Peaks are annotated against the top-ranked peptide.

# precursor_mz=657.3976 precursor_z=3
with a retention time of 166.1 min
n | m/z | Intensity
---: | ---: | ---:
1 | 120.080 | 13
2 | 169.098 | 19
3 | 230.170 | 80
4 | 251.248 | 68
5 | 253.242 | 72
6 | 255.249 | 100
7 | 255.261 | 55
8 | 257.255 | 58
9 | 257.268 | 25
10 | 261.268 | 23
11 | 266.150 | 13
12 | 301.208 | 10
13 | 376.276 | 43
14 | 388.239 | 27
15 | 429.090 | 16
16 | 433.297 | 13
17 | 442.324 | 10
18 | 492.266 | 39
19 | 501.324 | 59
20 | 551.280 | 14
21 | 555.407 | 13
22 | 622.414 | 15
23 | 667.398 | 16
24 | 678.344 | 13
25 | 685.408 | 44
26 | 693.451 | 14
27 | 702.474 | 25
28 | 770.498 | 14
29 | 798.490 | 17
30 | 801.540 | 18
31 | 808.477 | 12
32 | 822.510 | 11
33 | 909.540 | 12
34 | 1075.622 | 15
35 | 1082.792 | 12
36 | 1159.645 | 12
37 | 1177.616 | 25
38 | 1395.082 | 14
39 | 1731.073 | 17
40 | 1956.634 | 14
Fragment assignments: 120.080 = immonium F, 230.170 = intact tag, 266.150 = int. PPA, 301.208 = b1, 376.276 = y1, 388.239 = b2, 501.324 = b3, 551.280 = int. PPAVAD, 622.414 = y3, 667.398 = b5-H2O, 685.408 = b5, 770.498 = a6, 798.490 = b6, 808.477 = y5
Peptide: [+229.1629]-ASIPSLPPAVADFVK[+229.1629] (confidence 0.98)
PTMs: a TMT 6/10/11-plex tag on the N-terminus and a TMT 6/10/11-plex tag on K15
Formula: C87[13C]8H154N18[15N]2O24
Precursor error: +2.8 ppm
Backbone bonds with an ion: 8 of 14
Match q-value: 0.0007
Precursor neutral mass: 1969.171 Da
Specificity: one end was not made by the enzyme

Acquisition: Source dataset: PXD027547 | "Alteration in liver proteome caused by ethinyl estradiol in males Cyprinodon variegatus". Derived from Cyprinodon variegatus. The sample: run type: fraction series; material: liver; sex: male; TMT mix: 5 ethinyl estradiol 100 ng/L pools and 5 solvent control (DMSO) pools; time: 7 days exposure. Peptides were generated by digestion with trypsin. Acquired on LTQ Orbitrap Elite.